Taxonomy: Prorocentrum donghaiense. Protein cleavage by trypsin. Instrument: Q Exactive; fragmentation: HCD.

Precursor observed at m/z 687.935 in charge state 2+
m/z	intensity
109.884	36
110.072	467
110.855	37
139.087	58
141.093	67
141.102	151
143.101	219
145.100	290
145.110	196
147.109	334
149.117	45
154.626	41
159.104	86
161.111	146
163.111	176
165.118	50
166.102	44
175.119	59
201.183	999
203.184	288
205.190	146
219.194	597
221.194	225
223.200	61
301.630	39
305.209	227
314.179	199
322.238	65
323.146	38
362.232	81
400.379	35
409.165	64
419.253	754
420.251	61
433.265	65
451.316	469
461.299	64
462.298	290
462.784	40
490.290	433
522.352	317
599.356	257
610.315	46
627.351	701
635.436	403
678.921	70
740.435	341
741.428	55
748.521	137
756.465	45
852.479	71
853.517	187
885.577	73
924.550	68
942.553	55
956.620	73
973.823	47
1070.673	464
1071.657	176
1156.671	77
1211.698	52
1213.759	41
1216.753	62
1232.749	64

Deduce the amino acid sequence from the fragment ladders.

Since the precursor at m/z 687.935 has charge 2+, its neutral mass is 1373.855 Da.

The y ions, taken from the C-terminus, build up from water plus a proton (19.018):
y1 451.316: +432.298 = K(+304.21)
y2 522.352: +71.036 = A
y3 635.436: +113.084 = L/I
y4 748.521: +113.085 = L/I
y5 885.577: +137.056 = H
y6 956.620: +71.043 = A
Spacing between the final y ion and MH+: 418.24 = N with the terminal +304.21

b ladder (N-terminus first), start = proton (1.007):
b1 419.253: +418.246 = N with the terminal +304.21
b2 490.290: +71.037 = A
b3 627.351: +137.061 = H
b4 740.435: +113.084 = L/I
b5 853.517: +113.082 = L/I
b6 924.550: +71.033 = A
What remains between the final b ion and the whole peptide (MH+, less water)? 432.30 = K(+304.21)

We match the spectrum to [+304.2054]-NAHILAK[+304.2054], calculated mass 1373.860 Da. The mass differences alone cannot distinguish L from I.

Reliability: very strong
Peak annotations:
451.316: y1
522.352: y2
635.436: y3
748.521: y4
885.577: y5
956.620: y6
419.253: b1
490.290: b2
627.351: b3
740.435: b4
853.517: b5
924.550: b6
462.784: b6^2
610.315: b3-NH3
462.298: a2
599.356: a3
678.921: precursor-H2O^2
110.072: Imm-H
305.209: intact tag